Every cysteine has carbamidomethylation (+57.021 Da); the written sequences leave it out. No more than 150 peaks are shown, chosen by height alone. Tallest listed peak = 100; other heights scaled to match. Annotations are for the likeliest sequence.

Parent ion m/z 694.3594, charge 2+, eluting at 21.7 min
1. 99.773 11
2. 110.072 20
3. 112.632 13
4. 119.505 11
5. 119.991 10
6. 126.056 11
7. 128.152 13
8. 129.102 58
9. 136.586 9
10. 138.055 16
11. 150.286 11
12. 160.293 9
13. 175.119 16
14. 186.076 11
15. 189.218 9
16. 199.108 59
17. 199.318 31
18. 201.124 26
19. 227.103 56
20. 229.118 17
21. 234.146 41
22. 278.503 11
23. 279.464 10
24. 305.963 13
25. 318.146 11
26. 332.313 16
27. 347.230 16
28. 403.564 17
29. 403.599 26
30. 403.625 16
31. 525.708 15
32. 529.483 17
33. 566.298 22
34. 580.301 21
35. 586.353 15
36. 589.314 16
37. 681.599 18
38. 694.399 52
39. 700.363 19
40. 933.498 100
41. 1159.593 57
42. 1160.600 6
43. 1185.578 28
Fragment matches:
- y2, 234.146
- y3, 347.230
- y8, 933.498
- y10, 1159.593
- y10++, 580.301
- b2, 229.118
- y1-H2O, 129.102
- y5-H2O, 586.353
- a2, 201.124
- y10 isotope, 1160.600
Putative peptide: IDPESNQEKLSK
Confidence: fairly confident, 90%
Molecular formula: C58H98N16O23 | Theoretical neutral mass: 1386.6991 Da | Intensity explained: 36% | Protein: Erythrocyte membrane protein, putative (A0A5K4F7L8) | Position in protein: 13-24 | Species: Schistosoma mansoni

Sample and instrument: Organism: Schistosoma mansoni. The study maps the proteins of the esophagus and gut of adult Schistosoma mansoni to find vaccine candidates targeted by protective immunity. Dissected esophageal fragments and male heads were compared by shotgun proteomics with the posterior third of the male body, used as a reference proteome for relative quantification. Sample details: material: esophageal fragment; time: adult, 45 days after mouse infection. Digestion of the proteins employed trypsin.